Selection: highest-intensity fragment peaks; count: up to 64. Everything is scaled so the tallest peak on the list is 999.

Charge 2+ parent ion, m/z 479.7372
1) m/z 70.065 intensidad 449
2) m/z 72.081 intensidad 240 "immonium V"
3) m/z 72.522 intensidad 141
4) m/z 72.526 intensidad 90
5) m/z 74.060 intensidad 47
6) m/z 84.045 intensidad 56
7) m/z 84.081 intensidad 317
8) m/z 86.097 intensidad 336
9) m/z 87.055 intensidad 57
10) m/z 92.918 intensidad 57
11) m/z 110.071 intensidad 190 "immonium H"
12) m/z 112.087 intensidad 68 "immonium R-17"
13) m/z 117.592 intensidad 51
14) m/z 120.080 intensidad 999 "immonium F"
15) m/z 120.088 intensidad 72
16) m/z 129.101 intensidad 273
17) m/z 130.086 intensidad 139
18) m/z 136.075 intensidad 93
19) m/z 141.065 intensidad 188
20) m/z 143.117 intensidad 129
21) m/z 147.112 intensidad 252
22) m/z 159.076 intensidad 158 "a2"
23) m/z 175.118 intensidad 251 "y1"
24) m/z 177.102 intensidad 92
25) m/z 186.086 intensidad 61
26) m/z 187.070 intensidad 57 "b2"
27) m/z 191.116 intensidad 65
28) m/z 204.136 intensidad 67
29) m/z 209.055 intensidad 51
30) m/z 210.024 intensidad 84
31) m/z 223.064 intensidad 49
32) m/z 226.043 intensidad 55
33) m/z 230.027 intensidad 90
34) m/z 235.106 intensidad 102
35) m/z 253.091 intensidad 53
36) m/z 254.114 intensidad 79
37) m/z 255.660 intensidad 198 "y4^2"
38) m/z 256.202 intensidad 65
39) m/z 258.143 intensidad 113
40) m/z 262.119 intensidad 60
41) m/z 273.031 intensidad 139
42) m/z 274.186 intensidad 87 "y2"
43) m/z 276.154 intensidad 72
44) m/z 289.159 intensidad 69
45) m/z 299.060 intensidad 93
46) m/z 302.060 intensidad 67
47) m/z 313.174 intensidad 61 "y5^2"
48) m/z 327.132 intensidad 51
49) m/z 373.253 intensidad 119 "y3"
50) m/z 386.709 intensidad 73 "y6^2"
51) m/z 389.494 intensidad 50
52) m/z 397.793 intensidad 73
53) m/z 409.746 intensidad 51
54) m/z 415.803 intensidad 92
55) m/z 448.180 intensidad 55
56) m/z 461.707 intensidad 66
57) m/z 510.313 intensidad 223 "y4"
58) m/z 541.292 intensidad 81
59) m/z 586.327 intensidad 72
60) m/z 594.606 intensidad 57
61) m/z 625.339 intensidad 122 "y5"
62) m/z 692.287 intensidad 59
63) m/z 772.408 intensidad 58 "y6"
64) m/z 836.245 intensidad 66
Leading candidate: ADFDHVVR 0.99
Chemical formula: C42H63N13O13
Mass error: -7.3 ppm
Intensity explained: 37%
Cleavages seen: 6 of 7
Source protein: Putative ATP-dependent DNA helicase Lhr (NITMOv2_1042, A0A0K2G950)
Taxon: Nitrospira moscoviensis
Observed mass: 957.460 Da

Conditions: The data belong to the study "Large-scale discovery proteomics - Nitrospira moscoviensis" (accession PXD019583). The sample was taken from Nitrospira moscoviensis. Sample details: run type: fraction series; strain: M-1; genome: NZ_CP011801.1; material: cells; medium: NOB mineral salts medium with nitrite; setting: membrane bioreactor, steady state; extract: soluble protein fraction, high pH reversed-phase fractionated; fraction: high pH fraction 2. Proteins were subjected to digestion with trypsin. Mass spectrometer used: Q Exactive.